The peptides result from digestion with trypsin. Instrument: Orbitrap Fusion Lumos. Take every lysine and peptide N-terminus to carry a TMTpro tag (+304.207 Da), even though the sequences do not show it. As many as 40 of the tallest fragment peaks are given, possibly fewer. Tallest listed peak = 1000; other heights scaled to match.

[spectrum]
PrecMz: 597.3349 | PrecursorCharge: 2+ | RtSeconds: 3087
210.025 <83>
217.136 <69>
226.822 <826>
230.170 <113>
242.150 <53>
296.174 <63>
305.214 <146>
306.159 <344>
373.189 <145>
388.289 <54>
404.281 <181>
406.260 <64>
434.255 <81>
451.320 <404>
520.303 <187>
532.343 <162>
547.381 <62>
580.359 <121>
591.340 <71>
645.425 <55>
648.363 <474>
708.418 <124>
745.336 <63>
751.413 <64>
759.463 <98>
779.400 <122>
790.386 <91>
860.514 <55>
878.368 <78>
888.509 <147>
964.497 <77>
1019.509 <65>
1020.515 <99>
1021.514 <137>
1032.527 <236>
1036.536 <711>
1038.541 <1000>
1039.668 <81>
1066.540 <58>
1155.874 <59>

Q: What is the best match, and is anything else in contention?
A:
- VQLNEMR - fairly confident

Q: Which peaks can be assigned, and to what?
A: cleaved tag at 305.214, y2 at 306.159, b1 at 404.281, b2 at 532.343, b3 at 645.425, b4 at 759.463, y6 at 790.386, a5 at 860.514, b5 at 888.509

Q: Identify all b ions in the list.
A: b1, b2, b3, b4 and b5.

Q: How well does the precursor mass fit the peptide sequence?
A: Calc. m/z 597.3352, error -0.5 ppm.

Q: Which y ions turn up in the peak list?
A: y2 and y6.